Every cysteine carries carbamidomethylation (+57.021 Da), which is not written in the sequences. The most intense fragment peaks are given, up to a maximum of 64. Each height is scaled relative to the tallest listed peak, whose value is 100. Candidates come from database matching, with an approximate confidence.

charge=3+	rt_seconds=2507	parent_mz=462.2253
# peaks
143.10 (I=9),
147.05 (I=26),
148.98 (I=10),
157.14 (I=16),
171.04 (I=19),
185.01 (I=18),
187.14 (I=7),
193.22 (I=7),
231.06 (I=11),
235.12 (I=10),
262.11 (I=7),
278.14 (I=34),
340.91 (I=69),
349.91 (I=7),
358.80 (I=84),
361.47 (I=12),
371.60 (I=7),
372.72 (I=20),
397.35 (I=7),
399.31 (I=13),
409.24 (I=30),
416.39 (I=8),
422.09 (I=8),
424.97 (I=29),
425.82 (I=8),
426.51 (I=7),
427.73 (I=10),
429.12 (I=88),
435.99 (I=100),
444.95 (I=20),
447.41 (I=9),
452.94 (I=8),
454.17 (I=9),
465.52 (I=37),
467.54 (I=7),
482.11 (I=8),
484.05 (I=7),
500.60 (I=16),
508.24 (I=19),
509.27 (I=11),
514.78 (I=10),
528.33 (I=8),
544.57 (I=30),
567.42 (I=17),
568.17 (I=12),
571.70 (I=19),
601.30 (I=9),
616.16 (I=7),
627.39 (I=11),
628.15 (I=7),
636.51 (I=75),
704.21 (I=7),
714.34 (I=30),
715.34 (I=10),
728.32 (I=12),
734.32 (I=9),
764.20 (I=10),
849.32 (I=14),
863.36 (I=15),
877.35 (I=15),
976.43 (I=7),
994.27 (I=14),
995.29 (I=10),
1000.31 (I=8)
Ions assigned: 147.05: y1, 278.14: y2, 409.24: y3, 508.24: y4, 728.32: y6, 429.12: y7 2+, 571.70: y9 2+, 636.51: y10 2+, 399.31: b3, 528.33: b4, 714.34: b6, 877.35: b7, 976.43: b8, 627.39: y10-H2O 2+, 715.34: b6 iso1
Possible sequences: {"LEREEGYVMMK": 0.99}
Matched intensity: 33%
Bond coverage: 10 of 10
Taxon: Filifactor alocis

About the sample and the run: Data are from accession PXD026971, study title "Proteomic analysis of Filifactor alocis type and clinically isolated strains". The sample derives from Filifactor alocis. The sample: material: cells; medium: fastidious anaerobe agar; time: 3 days; extract: tryptic digest (PreOmics iST). Proteins were subjected to digestion with trypsin. Mass spectrometer: Orbitrap Fusion. Fragmentation method: HCD. The fragment scans are low resolution (about ±0.5 m/z).